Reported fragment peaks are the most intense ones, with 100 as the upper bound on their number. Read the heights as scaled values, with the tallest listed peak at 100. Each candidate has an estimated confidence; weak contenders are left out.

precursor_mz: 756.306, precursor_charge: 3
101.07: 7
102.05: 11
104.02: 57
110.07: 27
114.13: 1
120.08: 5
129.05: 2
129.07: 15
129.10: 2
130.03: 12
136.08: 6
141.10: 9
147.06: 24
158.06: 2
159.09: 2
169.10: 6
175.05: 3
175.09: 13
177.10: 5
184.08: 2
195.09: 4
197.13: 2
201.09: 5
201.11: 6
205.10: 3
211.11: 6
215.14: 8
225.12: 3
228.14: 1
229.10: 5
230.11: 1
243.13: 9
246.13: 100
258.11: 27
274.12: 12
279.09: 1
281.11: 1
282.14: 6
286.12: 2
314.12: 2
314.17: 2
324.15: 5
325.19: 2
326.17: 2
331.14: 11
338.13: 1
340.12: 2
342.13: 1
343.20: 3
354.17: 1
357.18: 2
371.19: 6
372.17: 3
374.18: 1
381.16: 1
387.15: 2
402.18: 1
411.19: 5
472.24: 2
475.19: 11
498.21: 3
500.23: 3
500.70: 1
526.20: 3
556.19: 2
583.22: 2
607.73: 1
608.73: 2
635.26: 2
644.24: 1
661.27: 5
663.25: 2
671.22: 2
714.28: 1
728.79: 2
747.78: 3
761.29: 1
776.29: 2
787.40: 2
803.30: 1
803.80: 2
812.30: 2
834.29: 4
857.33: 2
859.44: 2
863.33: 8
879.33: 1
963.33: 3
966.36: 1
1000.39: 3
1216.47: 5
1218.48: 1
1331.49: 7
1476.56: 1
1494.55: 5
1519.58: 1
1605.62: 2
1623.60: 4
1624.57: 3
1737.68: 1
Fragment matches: 101.07 (internal-GA-CO); 102.05 (Imm-E); 110.07 (Imm-H); 120.08 (Imm-F); 129.07 (internal-GA); 136.08 (Imm-Y); 147.06 (a(1)); 159.09 (Imm-W); 177.10 (internal-GF-CO); 195.09 (internal-HG); 201.09 (internal-AE); 205.10 (internal-GF); 215.14 (internal-EL-CO); 225.12 (internal-EL-H2O); 228.14 (internal-VGA); 243.13 (internal-EL); 246.13 (a(2)); 258.11 (internal-GAE); 274.12 (b(2)); 279.09 (internal-YD); 281.11 (y(2)); 314.17 (internal-AEL); 324.15 (internal-WH); 331.14 (b(3)); 338.13 (y(3)); 340.12 (internal-HSD); 354.17 (internal-ELE-H2O); 371.19 (internal-GAEL); 372.17 (internal-ELE); 374.18 (a(4)); 381.16 (internal-WHG); 402.18 (b(4)); 475.19 (y(4)); 500.70 (y(8)^2+); 526.20 (internal-HSDW); 608.73 (y(10)^2+); 661.27 (y(5)); 747.78 (y(12)^2+); 776.29 (y(6)); 803.30 (y(13)-H2O^2+); 803.80 (y(13)-H2O^2+ M+1); 812.30 (y(13)^2+); 863.33 (y(7)); 1000.39 (y(8)); 1216.47 (y(10)); 1331.49 (y(11)); 1476.56 (y(12)-H2O); 1494.55 (y(12)); 1623.60 (y(13))
Hits:
- C(pam)VGAELEYDSEHSDWHGFD | favoured

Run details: Sample: Homo sapiens. The proteins were cleaved with trypsin. Fragmentation: HCD; instrument: LTQ Orbitrap Velos.